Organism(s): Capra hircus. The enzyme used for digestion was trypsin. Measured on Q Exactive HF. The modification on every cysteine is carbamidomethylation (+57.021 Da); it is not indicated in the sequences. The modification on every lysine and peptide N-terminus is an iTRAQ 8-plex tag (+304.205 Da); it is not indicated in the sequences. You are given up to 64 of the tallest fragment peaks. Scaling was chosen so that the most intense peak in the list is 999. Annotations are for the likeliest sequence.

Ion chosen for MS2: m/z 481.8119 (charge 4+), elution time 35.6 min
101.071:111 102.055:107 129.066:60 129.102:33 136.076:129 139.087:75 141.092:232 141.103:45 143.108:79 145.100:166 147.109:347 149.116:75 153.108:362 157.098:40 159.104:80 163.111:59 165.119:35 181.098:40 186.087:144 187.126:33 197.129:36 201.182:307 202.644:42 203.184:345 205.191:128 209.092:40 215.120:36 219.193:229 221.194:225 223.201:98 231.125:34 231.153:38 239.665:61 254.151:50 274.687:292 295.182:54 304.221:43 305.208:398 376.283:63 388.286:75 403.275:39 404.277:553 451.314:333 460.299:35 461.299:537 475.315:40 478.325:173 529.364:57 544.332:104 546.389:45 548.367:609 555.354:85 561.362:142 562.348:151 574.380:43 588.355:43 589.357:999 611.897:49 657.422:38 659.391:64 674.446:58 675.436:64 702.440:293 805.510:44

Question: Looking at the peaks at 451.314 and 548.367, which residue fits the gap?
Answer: Peak-to-peak difference 97.053; matches proline (P), residue mass 97.053.

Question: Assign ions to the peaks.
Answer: y1 at 451.314; y2 at 548.367; y2++ at 274.687; y4++ at 555.354; y5++ at 611.897; b1 at 404.277; b2 at 461.299; b3 at 589.357; b4 at 702.440; a1 at 376.283; a3 at 561.362; a4 at 674.446; internal GQ at 186.087; internal KE-H2O at 544.332; internal LK at 546.389; internal KE at 562.348; immonium Q at 101.071; immonium E at 102.055; tag ion at 305.208

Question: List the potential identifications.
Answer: VGQILKEPK (0.99)

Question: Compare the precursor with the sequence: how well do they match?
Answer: The computed m/z is 481.8144; the error is therefore -5.2 ppm.